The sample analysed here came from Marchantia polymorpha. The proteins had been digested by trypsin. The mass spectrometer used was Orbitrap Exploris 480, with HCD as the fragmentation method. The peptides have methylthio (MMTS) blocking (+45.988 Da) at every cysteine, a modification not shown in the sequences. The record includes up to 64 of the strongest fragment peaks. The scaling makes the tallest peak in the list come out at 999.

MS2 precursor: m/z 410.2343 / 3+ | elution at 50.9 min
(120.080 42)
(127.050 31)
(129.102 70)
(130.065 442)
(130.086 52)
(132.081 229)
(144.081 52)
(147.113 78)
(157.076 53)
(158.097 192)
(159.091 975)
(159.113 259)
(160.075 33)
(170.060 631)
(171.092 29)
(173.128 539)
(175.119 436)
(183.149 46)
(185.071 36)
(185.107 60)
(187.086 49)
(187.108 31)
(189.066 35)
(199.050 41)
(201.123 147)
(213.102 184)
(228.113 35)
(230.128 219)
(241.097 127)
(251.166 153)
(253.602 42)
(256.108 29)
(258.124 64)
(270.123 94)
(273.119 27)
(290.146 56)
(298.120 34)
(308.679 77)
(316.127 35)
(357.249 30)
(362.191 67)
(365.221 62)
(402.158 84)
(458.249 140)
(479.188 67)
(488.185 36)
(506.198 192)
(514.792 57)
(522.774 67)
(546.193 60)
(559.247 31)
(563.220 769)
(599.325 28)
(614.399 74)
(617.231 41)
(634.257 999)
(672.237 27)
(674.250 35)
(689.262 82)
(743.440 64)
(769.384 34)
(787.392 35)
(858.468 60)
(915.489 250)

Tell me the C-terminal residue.
The residue is lysine (K).

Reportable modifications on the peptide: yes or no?
No, none.

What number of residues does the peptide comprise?
11 residues in total.

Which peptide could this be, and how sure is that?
{"SLIGDETRPLK": "99%"}

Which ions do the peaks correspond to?
y1-18 129.102 | y1-17 130.086 | y1 147.113 | a2 173.128 | b2 201.123 | y3 357.249 | y8^2 458.249 | y9^2 514.792 | y5 614.399 | y6 743.440 | y7 858.468 | y8 915.489

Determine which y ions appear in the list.
y1, y3, y5, y6, y7, y8 and y9.

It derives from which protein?
IST1-like protein (AXG93_2528s1700, A0A176WPP9), residues 842 to 852; the same sequence is also encoded elsewhere (other genes: 1).

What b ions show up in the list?
b2.

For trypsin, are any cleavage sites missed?
Zero.